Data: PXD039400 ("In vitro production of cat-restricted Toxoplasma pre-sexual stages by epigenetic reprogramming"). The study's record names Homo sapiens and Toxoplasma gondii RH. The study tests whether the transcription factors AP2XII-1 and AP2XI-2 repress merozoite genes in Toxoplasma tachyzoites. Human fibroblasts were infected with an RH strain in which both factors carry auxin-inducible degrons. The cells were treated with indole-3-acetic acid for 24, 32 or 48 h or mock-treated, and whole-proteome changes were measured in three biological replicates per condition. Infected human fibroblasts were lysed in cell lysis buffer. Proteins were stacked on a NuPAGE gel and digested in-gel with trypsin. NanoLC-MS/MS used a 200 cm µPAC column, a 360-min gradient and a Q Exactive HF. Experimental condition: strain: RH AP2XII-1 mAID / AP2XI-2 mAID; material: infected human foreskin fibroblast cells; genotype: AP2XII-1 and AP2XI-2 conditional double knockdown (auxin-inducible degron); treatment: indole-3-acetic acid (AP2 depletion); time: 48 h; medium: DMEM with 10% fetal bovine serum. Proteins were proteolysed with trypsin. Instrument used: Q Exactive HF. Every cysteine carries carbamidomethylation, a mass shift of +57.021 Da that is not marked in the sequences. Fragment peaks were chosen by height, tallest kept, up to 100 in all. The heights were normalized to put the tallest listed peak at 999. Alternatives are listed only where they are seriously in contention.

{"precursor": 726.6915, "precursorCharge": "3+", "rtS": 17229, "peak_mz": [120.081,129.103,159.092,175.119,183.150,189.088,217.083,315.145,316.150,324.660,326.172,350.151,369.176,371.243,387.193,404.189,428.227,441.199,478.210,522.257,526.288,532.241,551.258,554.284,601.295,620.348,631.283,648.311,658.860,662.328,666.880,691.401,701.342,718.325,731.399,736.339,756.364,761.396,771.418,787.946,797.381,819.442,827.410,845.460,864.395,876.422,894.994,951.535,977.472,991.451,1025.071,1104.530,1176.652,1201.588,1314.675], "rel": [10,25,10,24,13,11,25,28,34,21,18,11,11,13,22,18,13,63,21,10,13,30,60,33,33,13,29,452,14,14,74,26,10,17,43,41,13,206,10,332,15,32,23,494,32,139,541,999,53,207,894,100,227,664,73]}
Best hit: SEVAYWQLPLDDLPFNDR (0.99)
Mods: none
Formula: C100H144N24O31
Calculated monoisotopic mass: 2177.0429 Da
Precursor error: +4.5 ppm
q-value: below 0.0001
Residues whose order the peaks leave open: S1-E2, Y5-W6, N16-D17
Assigned peaks: F immonium = 120.08; W immonium = 159.09; y1 = 175.12; a2 = 189.09; b2 = 217.08; b3 = 316.15; y5++ = 324.66; PLD internal = 326.17; b4-H2O = 369.18; b4 = 387.19; y3 = 404.19; WQL internal = 428.23; PLDD internal = 441.20; YWQ internal = 478.21; b5-H2O = 532.24; y4 = 551.26; PLDDL internal = 554.28; y10++ = 601.30; y5-NH3 = 631.28; y5 = 648.31; b6-H2O = 718.33; b6 = 736.34; y6 = 761.40; b7 = 864.40; y7 = 876.42; b8 = 977.47; y8 = 991.45; y9 = 1104.53; y10 = 1201.59; y11 = 1314.68